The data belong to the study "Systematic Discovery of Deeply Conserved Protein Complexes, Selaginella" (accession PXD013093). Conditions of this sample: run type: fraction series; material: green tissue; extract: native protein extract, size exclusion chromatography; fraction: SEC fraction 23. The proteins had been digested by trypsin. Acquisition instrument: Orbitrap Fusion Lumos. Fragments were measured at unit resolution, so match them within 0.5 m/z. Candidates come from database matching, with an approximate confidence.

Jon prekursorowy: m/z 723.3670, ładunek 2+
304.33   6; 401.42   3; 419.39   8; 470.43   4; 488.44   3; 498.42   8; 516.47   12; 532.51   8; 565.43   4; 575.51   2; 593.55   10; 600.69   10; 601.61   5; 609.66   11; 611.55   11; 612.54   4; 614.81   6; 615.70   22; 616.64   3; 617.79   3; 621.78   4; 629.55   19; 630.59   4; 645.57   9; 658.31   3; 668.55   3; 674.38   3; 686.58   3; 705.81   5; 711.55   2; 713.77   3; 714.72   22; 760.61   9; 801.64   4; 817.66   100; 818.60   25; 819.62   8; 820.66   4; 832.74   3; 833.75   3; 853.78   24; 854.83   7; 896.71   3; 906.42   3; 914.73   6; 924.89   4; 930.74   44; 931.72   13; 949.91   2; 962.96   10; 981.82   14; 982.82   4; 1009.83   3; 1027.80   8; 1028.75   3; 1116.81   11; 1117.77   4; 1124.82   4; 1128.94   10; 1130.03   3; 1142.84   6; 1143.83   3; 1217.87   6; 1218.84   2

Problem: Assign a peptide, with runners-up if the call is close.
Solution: IDTWLGDLLDER (prob. 0.99)

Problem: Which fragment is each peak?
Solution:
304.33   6 y2; 401.42   3 y3-H2O; 419.39   8 y3; 470.43   4 n/a; 488.44   3 a4; 498.42   8 b4-H2O; 516.47   12 b4; 532.51   8 y4; 565.43   4 n/a; 575.51   2 n/a; 593.55   10 n/a; 600.69   10 y10-H2O++; 601.61   5 n/a; 609.66   11 y10++; 611.55   11 b5-H2O; 612.54   4 n/a; 614.81   6 n/a; 615.70   22 n/a; 616.64   3 n/a; 617.79   3 n/a; 621.78   4 n/a; 629.55   19 b5; 630.59   4 b5 isotope; 645.57   9 y5; 658.31   3 n/a; 668.55   3 b6-H2O; 674.38   3 n/a; 686.58   3 b6; 705.81   5 n/a; 711.55   2 n/a; 713.77   3 n/a; 714.72   22 prec-H2O++; 760.61   9 y6; 801.64   4 b7; 817.66   100 y7; 818.60   25 y7 isotope; 819.62   8 n/a; 820.66   4 n/a; 832.74   3 n/a; 833.75   3 n/a; 853.78   24 n/a; 854.83   7 n/a; 896.71   3 b8-H2O; 906.42   3 n/a; 914.73   6 b8; 924.89   4 n/a; 930.74   44 y8; 931.72   13 y8 isotope; 949.91   2 n/a; 962.96   10 n/a; 981.82   14 n/a; 982.82   4 n/a; 1009.83   3 b9-H2O; 1027.80   8 b9; 1028.75   3 b9 isotope; 1116.81   11 y9; 1117.77   4 y9 isotope; 1124.82   4 b10-H2O; 1128.94   10 n/a; 1130.03   3 n/a; 1142.84   6 b10; 1143.83   3 b10 isotope; 1217.87   6 y10; 1218.84   2 y10 isotope

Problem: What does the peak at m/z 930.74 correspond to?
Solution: What appears at m/z 930.74 is y8, namely the last 8 residues (LGDLLDER), charge 1+.

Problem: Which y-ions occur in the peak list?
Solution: y2, y3, y4, y5, y6, y7, y8, y9 and y10.

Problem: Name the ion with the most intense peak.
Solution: The peak at m/z 817.66 is y7: the last 7 residues (GDLLDER), charge 1+.

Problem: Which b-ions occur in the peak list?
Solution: b4, b5, b6, b7, b8, b9 and b10.